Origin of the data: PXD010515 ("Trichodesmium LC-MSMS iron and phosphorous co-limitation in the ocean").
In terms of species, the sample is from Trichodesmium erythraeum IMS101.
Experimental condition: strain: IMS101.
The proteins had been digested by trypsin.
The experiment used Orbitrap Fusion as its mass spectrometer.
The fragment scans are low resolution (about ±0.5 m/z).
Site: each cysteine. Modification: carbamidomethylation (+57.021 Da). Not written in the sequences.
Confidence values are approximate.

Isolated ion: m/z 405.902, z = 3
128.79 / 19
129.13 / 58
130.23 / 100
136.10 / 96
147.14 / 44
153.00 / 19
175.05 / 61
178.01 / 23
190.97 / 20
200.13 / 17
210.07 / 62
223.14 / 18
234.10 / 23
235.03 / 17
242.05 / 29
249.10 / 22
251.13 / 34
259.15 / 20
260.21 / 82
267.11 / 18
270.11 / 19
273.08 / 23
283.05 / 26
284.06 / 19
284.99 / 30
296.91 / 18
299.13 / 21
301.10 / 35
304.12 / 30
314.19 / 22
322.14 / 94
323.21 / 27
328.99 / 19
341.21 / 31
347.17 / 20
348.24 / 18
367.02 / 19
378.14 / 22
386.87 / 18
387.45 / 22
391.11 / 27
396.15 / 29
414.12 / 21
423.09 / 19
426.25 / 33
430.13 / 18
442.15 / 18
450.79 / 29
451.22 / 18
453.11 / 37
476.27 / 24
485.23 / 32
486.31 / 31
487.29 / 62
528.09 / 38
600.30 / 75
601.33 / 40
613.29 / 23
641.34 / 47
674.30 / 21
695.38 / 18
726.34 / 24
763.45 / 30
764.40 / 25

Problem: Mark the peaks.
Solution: 147.14 -> y1+ +K, 260.21 -> y2+ +L, 430.13 -> y4+ +GI, 487.29 -> y5+ +G, 600.30 -> y6+ +I, 763.45 -> y7+ +Y, 450.79 -> y8++ +H, 453.11 -> b4+, 175.05 -> a2+, 301.10 -> y6++ or y8+++, 136.10 -> Imm-Y

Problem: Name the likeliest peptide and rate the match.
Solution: MALHYIGGILK
Confidence: very high

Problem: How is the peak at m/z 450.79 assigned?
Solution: The ion observed at m/z 450.79 is y8++. It represents the last 8 residues (HYIGGILK), charge 2+.

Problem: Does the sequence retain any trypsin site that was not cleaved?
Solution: No.

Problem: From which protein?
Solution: Glutamine synthetase (Tery_3834, Q10XZ7), residues 296 to 306; the same sequence is also encoded elsewhere (other genes: 1).